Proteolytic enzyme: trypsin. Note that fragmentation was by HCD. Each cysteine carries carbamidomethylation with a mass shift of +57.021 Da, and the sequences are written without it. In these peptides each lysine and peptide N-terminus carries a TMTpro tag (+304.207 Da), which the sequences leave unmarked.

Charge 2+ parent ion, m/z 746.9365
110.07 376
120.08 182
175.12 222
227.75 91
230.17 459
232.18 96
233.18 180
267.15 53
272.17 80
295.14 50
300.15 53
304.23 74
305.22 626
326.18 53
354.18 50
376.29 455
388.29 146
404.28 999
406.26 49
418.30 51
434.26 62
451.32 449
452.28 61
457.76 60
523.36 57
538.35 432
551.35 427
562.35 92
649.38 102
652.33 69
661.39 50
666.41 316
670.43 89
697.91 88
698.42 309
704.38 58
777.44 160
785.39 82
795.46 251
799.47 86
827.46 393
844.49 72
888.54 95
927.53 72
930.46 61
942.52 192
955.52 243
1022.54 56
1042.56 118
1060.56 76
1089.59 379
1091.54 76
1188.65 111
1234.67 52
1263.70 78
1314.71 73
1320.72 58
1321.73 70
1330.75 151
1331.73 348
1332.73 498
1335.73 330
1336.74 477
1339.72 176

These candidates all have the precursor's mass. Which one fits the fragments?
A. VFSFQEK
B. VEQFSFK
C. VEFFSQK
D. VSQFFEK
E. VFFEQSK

E: VFFEQSK. Per candidate, the matched b and y ions number 6 for A, 5 for B, 6 for C, 4 for D and 12 for E.

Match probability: 99%
Ion assignments: 120.08 -> immonium F, 267.15 -> internal FF-CO, 295.14 -> internal FF, 305.22 -> cleaved tag, 376.29 -> a1, 404.28 -> b1, 451.32 -> y1, 523.36 -> a2, 538.35 -> y2, 551.35 -> b2, 649.38 -> y3-NH3, 666.41 -> y3, 670.43 -> a3, 698.42 -> b3, 777.44 -> y4-H2O, 795.46 -> y4, 799.47 -> a4, 827.46 -> b4, 927.53 -> a5, 942.52 -> y5, 955.52 -> b5, 1042.56 -> b6, 1089.59 -> y6